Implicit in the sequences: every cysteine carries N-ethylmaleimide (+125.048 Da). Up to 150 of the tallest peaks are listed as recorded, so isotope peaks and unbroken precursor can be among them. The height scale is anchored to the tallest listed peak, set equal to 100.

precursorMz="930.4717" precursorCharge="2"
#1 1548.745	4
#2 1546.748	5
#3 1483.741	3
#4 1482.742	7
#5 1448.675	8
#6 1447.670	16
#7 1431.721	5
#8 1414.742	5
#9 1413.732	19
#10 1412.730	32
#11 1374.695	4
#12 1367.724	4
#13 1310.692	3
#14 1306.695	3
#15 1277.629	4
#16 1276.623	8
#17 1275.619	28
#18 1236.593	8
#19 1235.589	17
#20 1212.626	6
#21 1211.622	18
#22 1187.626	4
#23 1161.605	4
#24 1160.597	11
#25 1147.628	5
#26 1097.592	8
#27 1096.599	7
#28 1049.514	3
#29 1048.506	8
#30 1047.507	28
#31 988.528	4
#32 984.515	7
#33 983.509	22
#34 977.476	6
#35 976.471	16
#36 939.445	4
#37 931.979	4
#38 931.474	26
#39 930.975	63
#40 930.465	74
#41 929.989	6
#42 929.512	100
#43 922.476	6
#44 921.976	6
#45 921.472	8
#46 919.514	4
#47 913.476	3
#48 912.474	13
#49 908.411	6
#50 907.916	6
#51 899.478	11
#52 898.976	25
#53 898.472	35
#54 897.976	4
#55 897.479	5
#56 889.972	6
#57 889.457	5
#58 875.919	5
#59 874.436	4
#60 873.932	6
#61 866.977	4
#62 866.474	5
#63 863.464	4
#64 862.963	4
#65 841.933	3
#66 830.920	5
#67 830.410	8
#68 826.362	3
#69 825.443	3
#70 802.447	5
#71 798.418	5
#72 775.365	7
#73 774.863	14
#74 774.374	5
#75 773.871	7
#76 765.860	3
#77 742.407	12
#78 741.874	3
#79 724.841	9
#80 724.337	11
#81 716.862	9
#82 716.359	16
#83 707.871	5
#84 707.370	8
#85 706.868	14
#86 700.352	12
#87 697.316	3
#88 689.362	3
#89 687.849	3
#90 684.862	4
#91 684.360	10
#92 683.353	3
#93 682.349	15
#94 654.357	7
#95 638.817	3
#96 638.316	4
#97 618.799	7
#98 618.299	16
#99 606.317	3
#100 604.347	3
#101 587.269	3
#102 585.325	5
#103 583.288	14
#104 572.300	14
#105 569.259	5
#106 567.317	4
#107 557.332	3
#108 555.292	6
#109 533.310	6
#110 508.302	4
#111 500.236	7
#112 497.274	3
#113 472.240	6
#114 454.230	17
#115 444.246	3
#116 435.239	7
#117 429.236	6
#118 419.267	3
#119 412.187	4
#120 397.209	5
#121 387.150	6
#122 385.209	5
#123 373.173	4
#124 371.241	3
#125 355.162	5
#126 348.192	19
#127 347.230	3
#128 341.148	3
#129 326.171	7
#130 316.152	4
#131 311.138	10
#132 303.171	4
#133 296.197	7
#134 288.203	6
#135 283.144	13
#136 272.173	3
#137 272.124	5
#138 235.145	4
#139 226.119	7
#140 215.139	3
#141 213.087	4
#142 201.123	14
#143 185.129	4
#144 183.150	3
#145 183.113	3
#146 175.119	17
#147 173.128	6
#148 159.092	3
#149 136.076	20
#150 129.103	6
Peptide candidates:
* ISIDGVDIASM[+15.9949]GLHM[+15.9949]LR [near certain, 99%]
Monoisotopic mass: 1858.9281 Da
Precursor error: +0.4 ppm
Backbone bonds with an ion: 14 of 16
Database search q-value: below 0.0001
Measured neutral mass: 1858.929 Da
Order not fixed by the main ion series: S10-M11, G12-L13
What each peak is:
- 175.12: y1 +R
- 288.20: y2 +L
- 435.24: y3 +M[+15.9949]
- 572.30: y4 +H
- 742.41: y6 +GL
- 976.47: y8 +SM[+15.9949]
- 1047.51: y9 +A
- 1160.60: y10 +I
- 1275.62: y11 +D
- 638.32: y11^2+
- 1374.70: y12 +V
- 687.85: y12^2+
- 1431.72: y13 +G
- 716.36: y13^2+
- 1546.75: y14 +D
- 773.87: y14^2+
- 830.41: y15^2+ +I
- 873.93: y16^2+ +S
- 201.12: b2 +IS
- 429.24: b4 +ID
- 585.33: b6 +GV
- 700.35: b7 +D
- 371.24: y3-CH4SO
- 508.30: y4-CH4SO
- 825.44: y7-CH4SO
- 912.47: y8-CH4SO
- 983.51: y9-CH4SO
- 1096.60: y10-CH4SO
- 1211.62: y11-CH4SO
- 606.32: y11-CH4SO^2+
- 1310.69: y12-CH4SO
- 684.36: y13-CH4SO^2+
- 1482.74: y14-CH4SO
- 741.87: y14-CH4SO^2+
- 798.42: y15-CH4SO^2+
- 841.93: y16-CH4SO^2+
- 183.11: b2-H2O
- 296.20: b3-H2O
- 567.32: b6-H2O
- 682.35: b7-H2O
- 866.47: b9-H2O
- 173.13: a2
- 557.33: a6
- 898.47: prec-CH4SO^2+
- 921.47: prec-H2O^2+
- 272.12: int. DGV
- 316.15: int. SID
- 373.17: int. SIDG
- 385.21: int. IDGV
- 387.15: int. DGVD
- 638.82: y11^2+ M+1
- 683.35: b7-H2O M+1
- 684.86: y13-CH4SO^2+ M+1
- 716.86: y13^2+ M+1
- 774.37: y14^2+ M+1
- 874.44: y16^2+ M+1
- 898.98: prec-CH4SO^2+ M+1
- 899.48: prec-CH4SO^2+ M+2
- 913.48: y8-CH4SO M+1
- 921.98: prec-H2O^2+ M+1
- 922.48: prec-H2O^2+ M+2
- 977.48: y8 M+1
- 984.52: y9-CH4SO M+1
- 1048.51: y9 M+1
- 1049.51: y9 M+2
- 1161.61: y10 M+1
- 1212.63: y11-CH4SO M+1
- 1276.62: y11 M+1
- 1277.63: y11 M+2
- 1483.74: y14-CH4SO M+1

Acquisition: Sample organism: Drosophila melanogaster. Sample details: strain: S2R+; material: cells; genotype: control knockdown (lacZ dsRNA). The peptides result from digestion with trypsin. Tandem mass spectra were obtained on Q Exactive Plus by means of HCD fragmentation.